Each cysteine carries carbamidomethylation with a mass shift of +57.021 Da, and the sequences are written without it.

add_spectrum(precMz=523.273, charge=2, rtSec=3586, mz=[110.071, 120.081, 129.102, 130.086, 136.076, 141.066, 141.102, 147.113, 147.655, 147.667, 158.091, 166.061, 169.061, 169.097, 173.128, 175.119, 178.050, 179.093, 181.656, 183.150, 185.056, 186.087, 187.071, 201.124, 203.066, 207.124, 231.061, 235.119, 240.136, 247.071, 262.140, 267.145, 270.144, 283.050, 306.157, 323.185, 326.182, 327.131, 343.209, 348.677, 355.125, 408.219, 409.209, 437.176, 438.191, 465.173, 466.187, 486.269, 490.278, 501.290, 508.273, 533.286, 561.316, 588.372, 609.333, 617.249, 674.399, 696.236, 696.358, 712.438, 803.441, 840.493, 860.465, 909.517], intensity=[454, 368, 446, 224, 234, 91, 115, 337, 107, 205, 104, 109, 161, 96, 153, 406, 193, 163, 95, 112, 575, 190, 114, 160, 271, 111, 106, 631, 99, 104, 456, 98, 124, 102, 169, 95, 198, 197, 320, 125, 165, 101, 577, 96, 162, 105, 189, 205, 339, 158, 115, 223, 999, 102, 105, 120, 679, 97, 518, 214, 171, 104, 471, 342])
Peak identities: 175.119 -> y_1 | 343.209 -> y_3 | 490.278 -> y_4 | 561.316 -> y_5 | 674.399 -> y_6 | 803.441 -> y_7 | 860.465 -> y_8 | 186.087 -> b_2 | 326.182 -> y_3-NH3 | 169.061 -> b_2-NH3 | 355.125 -> b_4-NH3 | 158.091 -> a_2 | 120.081 -> immonium F
Likeliest peptide: ANGEIAFPAR, 0.99
Molecular formula: C46H72N14O14; Cleavages seen: 7 of 9; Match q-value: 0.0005; Protein's organism: Mycobacterium tuberculosis; Measured neutral mass: 1044.531 Da; Order not shown by the fragments: A1-N2, P8-A9

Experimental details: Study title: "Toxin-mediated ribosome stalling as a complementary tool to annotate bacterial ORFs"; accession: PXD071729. In terms of species, the sample is from Mycobacterium tuberculosis H37Rv. enzyme=trypsin. Instrument: Orbitrap Eclipse.